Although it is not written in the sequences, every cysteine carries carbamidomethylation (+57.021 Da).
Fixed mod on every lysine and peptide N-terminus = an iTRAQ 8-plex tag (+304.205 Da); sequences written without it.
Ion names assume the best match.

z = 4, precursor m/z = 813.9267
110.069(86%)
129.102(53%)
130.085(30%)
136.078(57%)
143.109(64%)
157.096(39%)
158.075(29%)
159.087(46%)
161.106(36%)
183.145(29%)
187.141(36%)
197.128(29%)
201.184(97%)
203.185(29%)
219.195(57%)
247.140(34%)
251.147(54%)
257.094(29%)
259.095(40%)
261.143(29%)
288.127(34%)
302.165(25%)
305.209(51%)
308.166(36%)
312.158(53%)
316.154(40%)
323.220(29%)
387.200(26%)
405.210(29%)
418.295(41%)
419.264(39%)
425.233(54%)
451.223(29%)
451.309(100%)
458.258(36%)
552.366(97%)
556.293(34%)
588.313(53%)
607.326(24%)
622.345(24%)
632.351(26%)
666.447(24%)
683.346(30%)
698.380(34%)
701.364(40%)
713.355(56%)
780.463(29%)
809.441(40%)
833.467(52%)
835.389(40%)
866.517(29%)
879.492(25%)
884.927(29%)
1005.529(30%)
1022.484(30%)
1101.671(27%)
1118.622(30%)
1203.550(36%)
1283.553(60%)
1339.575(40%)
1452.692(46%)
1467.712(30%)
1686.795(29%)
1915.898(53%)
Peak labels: y1 451.309, y2 552.366, b3 698.380, b8 1339.575, b9 1452.692, b11 1686.795, immonium H 110.069, immonium Y 136.078
Best match: VMYMDEEHLFSVEQITAM[Oxidation]LLTK 85%
PTMs: oxidation on M18 | Formula: C131[13C]14H234N32[15N]2O43S3 | Monoisotopic mass: 3251.6742 Da | Error: +1.1 ppm | Explained intensity: 19% | Bonds covered: 6 of 21 | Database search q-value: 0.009 | Organism: Felis catus | Observed mass: 3251.678 Da

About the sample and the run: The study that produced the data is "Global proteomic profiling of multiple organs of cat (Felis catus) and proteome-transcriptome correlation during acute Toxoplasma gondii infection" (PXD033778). The sample was sourced from Felis catus. Sample conditions: time: 7 days post-infection. For digestion, trypsin was used. The spectra were recorded on TripleTOF 5600.